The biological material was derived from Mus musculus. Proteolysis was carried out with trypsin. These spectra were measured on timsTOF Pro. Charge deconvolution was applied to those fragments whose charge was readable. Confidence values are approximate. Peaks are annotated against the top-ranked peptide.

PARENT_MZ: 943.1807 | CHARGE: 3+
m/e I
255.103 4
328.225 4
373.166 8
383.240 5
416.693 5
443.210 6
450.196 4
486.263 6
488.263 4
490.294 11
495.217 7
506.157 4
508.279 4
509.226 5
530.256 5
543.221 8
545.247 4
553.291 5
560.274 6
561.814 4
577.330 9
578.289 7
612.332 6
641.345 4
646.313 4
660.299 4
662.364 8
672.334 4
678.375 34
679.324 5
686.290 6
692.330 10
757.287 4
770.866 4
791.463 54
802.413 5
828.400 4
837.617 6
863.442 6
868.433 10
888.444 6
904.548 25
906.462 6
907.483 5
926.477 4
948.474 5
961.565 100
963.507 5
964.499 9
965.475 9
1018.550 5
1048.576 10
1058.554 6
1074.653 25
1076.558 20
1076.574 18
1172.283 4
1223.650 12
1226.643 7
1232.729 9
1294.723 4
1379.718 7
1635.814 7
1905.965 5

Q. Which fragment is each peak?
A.
* 328.225 = int(IIT)
* 490.294 = y4
* 560.274 = b6-H2O
* 577.330 = y5
* 578.289 = b6
* 612.332 = b12²⁺
* 678.375 = y6
* 692.330 = b7
* 791.463 = y7
* 868.433 = b18-H2O²⁺
* 888.444 = b9-H2O
* 904.548 = y8
* 906.462 = b9
* 961.565 = y9
* 963.507 = b10
* 1048.576 = a11
* 1058.554 = b11-H2O
* 1074.653 = y10
* 1076.574 = b11
* 1223.650 = b12
* 1226.643 = y24-H2O²⁺
* 1232.729 = y12
* 1379.718 = b14
* 1635.814 = b17-NH3
* 1905.965 = b20-H2O

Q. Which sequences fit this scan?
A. KSAAGYNLTGLFVGSEGTLGIITSTTLR
Confidence: very high